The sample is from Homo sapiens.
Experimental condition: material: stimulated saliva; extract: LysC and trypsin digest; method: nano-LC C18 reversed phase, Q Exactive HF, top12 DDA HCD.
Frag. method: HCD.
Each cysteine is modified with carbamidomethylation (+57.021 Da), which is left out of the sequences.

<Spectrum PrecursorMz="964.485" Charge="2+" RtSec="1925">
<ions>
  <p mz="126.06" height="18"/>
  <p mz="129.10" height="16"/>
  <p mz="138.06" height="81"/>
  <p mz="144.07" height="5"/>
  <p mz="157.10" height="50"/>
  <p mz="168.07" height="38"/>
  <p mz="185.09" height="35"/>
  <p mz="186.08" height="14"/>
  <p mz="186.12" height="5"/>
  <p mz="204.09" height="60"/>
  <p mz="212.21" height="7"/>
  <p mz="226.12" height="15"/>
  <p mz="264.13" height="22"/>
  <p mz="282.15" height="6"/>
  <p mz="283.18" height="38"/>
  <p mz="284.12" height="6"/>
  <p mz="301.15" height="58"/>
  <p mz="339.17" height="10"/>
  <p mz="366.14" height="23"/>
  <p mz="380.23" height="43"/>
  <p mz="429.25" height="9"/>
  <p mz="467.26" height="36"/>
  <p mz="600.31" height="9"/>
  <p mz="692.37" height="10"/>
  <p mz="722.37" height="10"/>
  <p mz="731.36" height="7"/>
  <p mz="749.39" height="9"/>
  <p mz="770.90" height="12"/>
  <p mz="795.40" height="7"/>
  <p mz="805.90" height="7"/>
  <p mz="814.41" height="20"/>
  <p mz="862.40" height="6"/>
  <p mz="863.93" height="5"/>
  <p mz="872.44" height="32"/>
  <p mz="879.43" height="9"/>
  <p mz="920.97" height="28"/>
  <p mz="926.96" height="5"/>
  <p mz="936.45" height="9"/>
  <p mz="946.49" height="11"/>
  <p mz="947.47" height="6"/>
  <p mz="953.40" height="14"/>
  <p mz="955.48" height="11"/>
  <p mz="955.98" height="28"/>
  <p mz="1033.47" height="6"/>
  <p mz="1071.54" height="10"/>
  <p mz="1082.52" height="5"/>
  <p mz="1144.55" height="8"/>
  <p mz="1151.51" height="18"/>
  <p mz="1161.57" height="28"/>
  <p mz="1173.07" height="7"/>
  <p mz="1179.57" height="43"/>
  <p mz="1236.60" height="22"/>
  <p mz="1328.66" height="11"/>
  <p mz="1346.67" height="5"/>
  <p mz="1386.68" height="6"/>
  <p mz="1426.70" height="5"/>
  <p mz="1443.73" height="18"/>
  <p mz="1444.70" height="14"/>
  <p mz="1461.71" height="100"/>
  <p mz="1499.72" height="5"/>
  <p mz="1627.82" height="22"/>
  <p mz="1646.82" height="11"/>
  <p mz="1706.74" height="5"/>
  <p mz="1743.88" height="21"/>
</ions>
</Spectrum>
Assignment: SPPGKPQGPPQQEGNKPQG
Conf.: firm
Chemical formula: C82H130N26O28
Protein's organism: Homo sapiens
Fragment ions: a2+ (157.10) | b2+ (185.09) | int. GK (186.12) | int. PQ (226.12) | b3-H2O+ (264.13) | b3+ (282.15) | int. PGK (283.18) | y3-NH3+ (284.12) | y3+ (301.15) | b4+ (339.17) | int. PPGK (380.23) | y4+ (429.25) | b5+ (467.26) | y6+ (600.31) | b7+ (692.37) | y14++ (731.36) | b8+ (749.39) | y15++ (795.40) | b16-NH3++ (805.90) | b16++ (814.41) | y17-NH3++ (863.93) | y17++ (872.44) | y18++ (920.97) | b18++ (926.96) | precursor-H2O++ (955.48) | precursor-NH3++ (955.98) | y10+ (1082.52) | y11-H2O+ (1161.57) | y11+ (1179.57) | y12+ (1236.60) | b13+ (1328.66) | y14-NH3+ (1444.70) | y14+ (1461.71) | b15+ (1499.72) | b16+ (1627.82) | y16+ (1646.82) | y17+ (1743.88)